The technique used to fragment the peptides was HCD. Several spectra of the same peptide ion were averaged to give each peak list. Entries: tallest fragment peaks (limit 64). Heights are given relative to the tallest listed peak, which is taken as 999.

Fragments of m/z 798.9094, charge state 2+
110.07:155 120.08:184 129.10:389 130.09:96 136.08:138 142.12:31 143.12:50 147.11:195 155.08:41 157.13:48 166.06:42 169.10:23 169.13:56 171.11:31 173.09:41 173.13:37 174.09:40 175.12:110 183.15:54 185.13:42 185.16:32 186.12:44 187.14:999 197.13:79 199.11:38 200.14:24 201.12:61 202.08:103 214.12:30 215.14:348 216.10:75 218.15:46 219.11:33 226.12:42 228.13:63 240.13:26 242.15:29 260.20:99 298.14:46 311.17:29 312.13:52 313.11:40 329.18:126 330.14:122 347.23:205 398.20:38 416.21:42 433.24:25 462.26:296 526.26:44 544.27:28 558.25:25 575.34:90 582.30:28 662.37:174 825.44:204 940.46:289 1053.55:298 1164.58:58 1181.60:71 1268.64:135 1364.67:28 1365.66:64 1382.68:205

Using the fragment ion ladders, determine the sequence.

In neutral form, the 2+ precursor at m/z 798.9094 has a mass of 1595.804 Da.

Reading the y ions from the C-terminus, with water plus a proton (19.018) as the start:
y1 147.11: +128.09 = K
y2 260.20: +113.09 = L/I
y3 347.23: +87.03 = S
y4 462.26: +115.03 = tentatively D
y5 575.34: +113.08 = L/I
y6 662.37: +87.03 = S
y7 825.44: +163.07 = Y
y8 940.46: +115.02 = D
y9 1053.55: +113.09 = L/I
y10 1181.60: +128.05 = Q
y11 1268.64: +87.04 = S
y12 1382.68: +114.04 = N
The last y ion falls 214.13 short of MH+, which corresponds to perhaps L/I + T (order unknown)

b series read N-terminus first; origin at a proton (1.007):
b2 215.14: +214.13 = perhaps L/I + T (order unknown)
b3 329.18: +114.04 = N
b4 416.21: +87.03 = S
b5 544.27: +128.06 = Q

From these steps alone: <214.13>NSQLDYSL<115.03>SLK. Each L may be isoleucine.

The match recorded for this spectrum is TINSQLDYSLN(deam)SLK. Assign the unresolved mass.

- TI: calculated 214.132, observed 214.13
- N(deam): calculated 115.027, observed 115.03
Total: 1595.804 Da calculated, 1595.804 Da from the precursor.

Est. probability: 99%
Interpreted peaks:
  187.14 a2
  129.10 y1-H2O
  215.14 b2
  1053.55 y9
  462.26 y4
  940.46 y8
  347.23 y3
  1382.68 y12
  825.44 y7
  147.11 y1
  662.37 y6
  136.08 Imm-Y
  1268.64 y11
  329.18 b3
  330.14 NSQ internal
  202.08 NS internal
  260.20 y2
  130.09 y1-NH3
  575.34 y5
  197.13 b2-H2O
  216.10 SQ internal
  1181.60 y10
  1365.66 y12-NH3
  228.13 IN internal
  201.12 SL internal
  1164.58 y10-NH3
  312.13 NSQ-H2O internal
  526.26 b5-H2O
  416.21 b4
  174.09 NS-CO internal
  398.20 b4-H2O
  173.13 SL-CO internal
  242.15 QL internal
  311.17 b3-H2O
  582.30 y10-H2O²⁺
  1364.67 y12-H2O
  544.27 b5
  200.14 IN-CO internal